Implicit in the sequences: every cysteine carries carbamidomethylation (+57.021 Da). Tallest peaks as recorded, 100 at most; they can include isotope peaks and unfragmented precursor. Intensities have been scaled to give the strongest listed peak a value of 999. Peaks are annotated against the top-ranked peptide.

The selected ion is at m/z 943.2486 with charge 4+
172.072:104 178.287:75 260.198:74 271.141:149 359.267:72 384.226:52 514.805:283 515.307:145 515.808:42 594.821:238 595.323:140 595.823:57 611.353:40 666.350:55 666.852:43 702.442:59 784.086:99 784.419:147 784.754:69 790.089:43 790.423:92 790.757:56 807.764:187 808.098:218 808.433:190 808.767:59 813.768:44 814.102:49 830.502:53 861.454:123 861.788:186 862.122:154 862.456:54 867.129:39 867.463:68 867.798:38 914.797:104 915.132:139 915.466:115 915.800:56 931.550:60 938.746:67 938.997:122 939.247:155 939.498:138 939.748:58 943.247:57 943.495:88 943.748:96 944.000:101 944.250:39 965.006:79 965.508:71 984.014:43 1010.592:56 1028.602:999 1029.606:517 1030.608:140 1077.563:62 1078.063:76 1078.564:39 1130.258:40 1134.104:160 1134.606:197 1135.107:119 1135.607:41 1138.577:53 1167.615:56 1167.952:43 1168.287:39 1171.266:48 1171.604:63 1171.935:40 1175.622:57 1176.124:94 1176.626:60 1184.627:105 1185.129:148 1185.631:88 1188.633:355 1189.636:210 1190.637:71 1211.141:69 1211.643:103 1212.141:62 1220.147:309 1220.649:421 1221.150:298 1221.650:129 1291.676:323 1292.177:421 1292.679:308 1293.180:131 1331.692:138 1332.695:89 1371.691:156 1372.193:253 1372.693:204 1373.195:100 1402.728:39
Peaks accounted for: y2 +LK (260.198), y3 +V (359.267), y6 +TEI (702.442), y7 +Q (830.502), y8 +T (931.550), y9 +P (1028.602), y9++ (514.805), y10 +C (1188.633), y10++ (594.821), y11 +E[+14.0157] (1331.692), y11++ (666.350), y12 +A (1402.728), b2 +GN (172.072), b3 +V (271.141), b4 +I (384.226), b6 +NL (611.353), b18++ (965.006), b21++ +PAG (1077.563), b22++ +I (1134.104), b23++ +T (1184.627), b23+++ (790.089), b24++ +A (1220.147), b24+++ (813.768), b25++ +E[+14.0157] (1291.676), b25+++ (861.454), b26++ +C (1371.691), b26+++ (914.797), y9-H2O (1010.592), b23-H2O++ (1175.622), b23-NH3++ (1176.124), b24-H2O++ (1211.141), precursor-H2O++++ (938.746), precursor-NH3++++ (938.997), precursor++++ (943.247), y9++ iso1 (515.307), y9++ iso2 (515.808), y10++ iso1 (595.323), y10++ iso2 (595.823), y11++ iso1 (666.852), b23+++ iso1 (790.423), b23+++ iso2 (790.757), b24+++ iso1 (814.102), b25+++ iso1 (861.788), b25+++ iso2 (862.122), b25+++ iso3 (862.456), b26+++ iso1 (915.132), b26+++ iso2 (915.466), b26+++ iso3 (915.800), precursor-NH3++++ iso1 (939.247), precursor-NH3++++ iso2 (939.498), precursor-NH3++++ iso3 (939.748), precursor++++ iso1 (943.495), precursor++++ iso2 (943.748), precursor++++ iso3 (944.000), b18++ iso1 (965.508), y9 iso1 (1029.606), y9 iso2 (1030.608), b21++ iso1 (1078.063), b21++ iso2 (1078.564), b22++ iso1 (1134.606), b22++ iso2 (1135.107), b22++ iso3 (1135.607), b23-NH3++ iso1 (1176.626), b23++ iso1 (1185.129), b23++ iso2 (1185.631), y10 iso1 (1189.636), y10 iso2 (1190.637), b24-H2O++ iso1 (1211.643), b24-H2O++ iso2 (1212.141), b24++ iso1 (1220.649), b24++ iso2 (1221.150), b24++ iso3 (1221.650), b25++ iso1 (1292.177), b25++ iso2 (1292.679), b25++ iso3 (1293.180), y11 iso1 (1332.695), b26++ iso1 (1372.193), b26++ iso2 (1372.693), b26++ iso3 (1373.195)
Potential peptides:
  GNVINLSLGFSHPVDHQLPAGITAE[+14.0157]CPTQTEIVLK	90%
Modified residues: methylation on E25 | Formula: C167H269N45O52S | Bonds covered: 16 of 34 | Neutral mass: 3768.965 Da

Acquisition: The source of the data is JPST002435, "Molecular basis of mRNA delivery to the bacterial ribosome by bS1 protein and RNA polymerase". The sample is from Escherichia coli. Whole-cell cross-linking of E. coli, RpoB pull-down, digestion, peptide size-exclusion chromatography fractionation; LC-MS/MS on Orbitrap Fusion Lumos. Conditions of this sample: fraction: peptide SEC fraction 5. For digestion, trypsin was used. Acquisition: HCD on Orbitrap Fusion Lumos.